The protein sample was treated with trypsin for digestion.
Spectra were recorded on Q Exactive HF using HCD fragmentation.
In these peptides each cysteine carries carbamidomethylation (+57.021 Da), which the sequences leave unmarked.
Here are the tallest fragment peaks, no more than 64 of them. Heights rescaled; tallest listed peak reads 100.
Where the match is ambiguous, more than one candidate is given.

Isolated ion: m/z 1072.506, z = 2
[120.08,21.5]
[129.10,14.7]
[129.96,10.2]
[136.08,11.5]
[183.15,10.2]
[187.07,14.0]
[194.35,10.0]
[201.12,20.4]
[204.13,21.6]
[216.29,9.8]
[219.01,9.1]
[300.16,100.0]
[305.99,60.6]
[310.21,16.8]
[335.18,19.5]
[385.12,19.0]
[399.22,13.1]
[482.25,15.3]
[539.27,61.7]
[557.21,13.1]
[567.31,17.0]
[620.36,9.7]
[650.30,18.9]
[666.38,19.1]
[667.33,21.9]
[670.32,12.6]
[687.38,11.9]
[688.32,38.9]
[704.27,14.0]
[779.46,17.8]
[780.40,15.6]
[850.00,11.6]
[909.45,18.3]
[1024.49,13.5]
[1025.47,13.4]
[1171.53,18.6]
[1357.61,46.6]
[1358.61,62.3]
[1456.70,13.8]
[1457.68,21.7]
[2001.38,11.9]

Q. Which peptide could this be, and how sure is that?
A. ADLVTGMVGEFDELQGFMGK [0.99]

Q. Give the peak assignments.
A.
120.08: imm(F)
129.10: y1-18
187.07: b2
201.12: int VT
204.13: y2
300.16: b3
335.18: y3
399.22: b4
482.25: y4
539.27: y5
650.30: y6-17
667.33: y6
670.32: b7-18
688.32: b7
780.40: y7
909.45: y8
1024.49: y9
1171.53: y10
1357.61: y12
1358.61: y12 isotope
1456.70: y13

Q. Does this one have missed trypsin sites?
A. Count: 0.

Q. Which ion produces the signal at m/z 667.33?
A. m/z 667.33 is due to y6, that is, the last 6 residues (QGFMGK), charge 1+.

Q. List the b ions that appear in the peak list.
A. b2, b3, b4 and b7.

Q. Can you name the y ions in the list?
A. y2, y3, y4, y5, y6, y7, y8, y9, y10, y12 and y13.